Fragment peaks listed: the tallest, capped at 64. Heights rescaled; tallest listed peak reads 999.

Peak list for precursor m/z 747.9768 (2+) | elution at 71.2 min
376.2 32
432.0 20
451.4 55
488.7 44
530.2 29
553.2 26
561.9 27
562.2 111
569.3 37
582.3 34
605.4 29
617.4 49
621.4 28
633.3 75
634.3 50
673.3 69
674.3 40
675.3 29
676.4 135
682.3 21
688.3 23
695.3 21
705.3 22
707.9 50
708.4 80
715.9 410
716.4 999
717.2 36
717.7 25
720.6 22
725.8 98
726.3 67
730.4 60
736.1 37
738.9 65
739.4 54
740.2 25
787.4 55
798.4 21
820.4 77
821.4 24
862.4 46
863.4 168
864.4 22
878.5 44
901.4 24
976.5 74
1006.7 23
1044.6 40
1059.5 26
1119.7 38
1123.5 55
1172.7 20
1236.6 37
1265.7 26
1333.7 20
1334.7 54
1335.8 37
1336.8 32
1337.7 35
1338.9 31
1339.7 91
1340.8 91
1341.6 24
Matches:
1. (tmtpro)-ALQGISGLK(tmtpro) - 0.90
Modified residues: a TMTpro tag on the N-terminus and a TMTpro tag on K9
Elemental formula: C55[13C]14H121N13[15N]4O18
Mass error: -2.4 ppm
Share of listed intensity explained: 10%
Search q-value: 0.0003
From protein: Serine palmitoyltransferase 1 (SPTLC1, O15269)
Position in protein: 376-384
Organism: Homo sapiens
Precursor neutral mass: 1493.939 Da
Order not shown by the fragments: G4-I5, G7-L8
Peak identities:
376.2,b1
451.4,y1
617.4,b3
621.4,y3
708.4,y4
787.4,b5
878.5,y6
1006.7,y7
1044.6,b8
1119.7,y8

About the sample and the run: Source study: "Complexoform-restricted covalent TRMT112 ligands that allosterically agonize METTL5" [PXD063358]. Sample organism: Homo sapiens. Conditions of this sample: strain: Ramos; material: cells; extract: streptavidin enrichment of probe-labelled proteins (protein-directed ABPP); method: TMT multiplex, MS3, Orbitrap; multiplexed conditions: DMSO or competitors FWG-1A, FWG-1B, FWG-2A, FWG-2B (50 µM, 3 h) followed by alkyne probes FWG-3A, FWG-3B, FWG-4A, FWG-4B (10 µM, 1 h); fraction: 09. Protease used: trypsin. Fragment ions were generated by CID. Expect fragment mass errors of up to 0.5 m/z.